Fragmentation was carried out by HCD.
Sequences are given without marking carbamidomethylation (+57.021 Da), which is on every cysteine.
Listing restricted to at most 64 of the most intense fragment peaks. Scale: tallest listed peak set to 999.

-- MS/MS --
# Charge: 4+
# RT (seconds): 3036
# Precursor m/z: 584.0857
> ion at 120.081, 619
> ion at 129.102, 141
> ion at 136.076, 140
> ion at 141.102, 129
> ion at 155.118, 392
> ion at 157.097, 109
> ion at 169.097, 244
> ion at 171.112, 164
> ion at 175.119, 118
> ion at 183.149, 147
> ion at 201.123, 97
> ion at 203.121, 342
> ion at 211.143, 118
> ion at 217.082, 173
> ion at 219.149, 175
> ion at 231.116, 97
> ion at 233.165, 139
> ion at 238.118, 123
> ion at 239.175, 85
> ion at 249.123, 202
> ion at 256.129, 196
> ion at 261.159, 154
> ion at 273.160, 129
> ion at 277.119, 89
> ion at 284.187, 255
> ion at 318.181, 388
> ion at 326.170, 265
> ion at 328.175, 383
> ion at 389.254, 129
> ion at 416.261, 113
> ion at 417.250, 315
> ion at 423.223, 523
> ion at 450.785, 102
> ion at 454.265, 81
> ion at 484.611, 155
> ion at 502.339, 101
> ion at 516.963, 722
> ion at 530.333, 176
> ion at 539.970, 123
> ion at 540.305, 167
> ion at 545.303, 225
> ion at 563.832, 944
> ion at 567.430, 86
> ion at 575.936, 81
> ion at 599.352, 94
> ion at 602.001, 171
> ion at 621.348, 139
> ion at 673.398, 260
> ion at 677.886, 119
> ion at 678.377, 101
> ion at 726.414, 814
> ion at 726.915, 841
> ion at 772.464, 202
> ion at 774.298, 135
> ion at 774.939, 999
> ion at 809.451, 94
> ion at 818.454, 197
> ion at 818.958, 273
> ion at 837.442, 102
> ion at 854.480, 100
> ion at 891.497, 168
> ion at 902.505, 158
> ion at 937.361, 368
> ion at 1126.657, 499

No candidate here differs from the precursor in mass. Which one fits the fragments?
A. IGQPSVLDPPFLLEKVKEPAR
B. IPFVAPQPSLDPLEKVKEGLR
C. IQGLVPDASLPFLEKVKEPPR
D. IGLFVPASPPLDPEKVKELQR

D: IGLFVPASPPLDPEKVKELQR.

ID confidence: 98%
Marked peaks:
ion	m/z
immonium F	120.081
int. PA-CO	141.102
int. PA	169.097
b2	171.112
y1	175.119
int. PL-CO	183.149
int. PL	211.143
int. LF-CO	233.165
int. PAS-H2O	238.118
int. PAS	256.129
int. LF	261.159
int. GLF	318.181
int. PLD	326.170
y3	416.261
int. GLFV	417.250
int. PPLD	423.223
y7++	450.785
int. PEKV	454.265
y12+++	484.611
a5	502.339
y13+++	516.963
b5	530.333
y4	545.303
y9++	563.832
y16+++	602.001
y10++	621.348
y5	673.398
y11++	677.886
y12++	726.414
y12++ 13C	726.915
y6	772.464
y13++	774.939
y14-H2O++	809.451
y14++	818.454
y14++ 13C	818.958
y16++	902.505
y9	1126.657